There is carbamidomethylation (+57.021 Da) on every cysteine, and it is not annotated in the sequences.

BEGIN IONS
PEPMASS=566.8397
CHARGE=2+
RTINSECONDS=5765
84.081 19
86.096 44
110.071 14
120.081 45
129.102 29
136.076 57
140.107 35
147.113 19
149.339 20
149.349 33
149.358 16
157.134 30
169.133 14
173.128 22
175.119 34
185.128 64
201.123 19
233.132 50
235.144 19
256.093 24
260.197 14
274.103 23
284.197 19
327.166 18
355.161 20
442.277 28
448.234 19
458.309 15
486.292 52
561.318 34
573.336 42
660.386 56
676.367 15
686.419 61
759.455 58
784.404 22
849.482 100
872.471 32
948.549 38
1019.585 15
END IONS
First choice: LAVYIDK[Propionyl]VR [90%]
PTMs: propionylation on K7
Matched intensity: 40%
Protein match: Lamin-B1 (LMNB1, P20700)
Protein positions: 43-51
Measured neutral mass: 1131.665 Da
Order not shown by the fragments: K7-V8
Fragment ions: 86.096 [immonium L/I]; 136.076 [immonium Y]; 157.134 [a(2)]; 175.119 [y(1)]; 185.128 [b(2)]; 284.197 [b(3)]; 458.309 [y(3)]; 573.336 [y(4)]; 686.419 [y(5)]; 849.482 [y(6)]; 948.549 [y(7)]; 1019.585 [y(8)]

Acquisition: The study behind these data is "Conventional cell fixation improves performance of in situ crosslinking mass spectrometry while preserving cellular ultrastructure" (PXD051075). The study covers Escherichia coli and Homo sapiens. The protein sample was treated with trypsin for digestion. Spectra were acquired by HCD fragmentation; the instrument was Orbitrap Eclipse.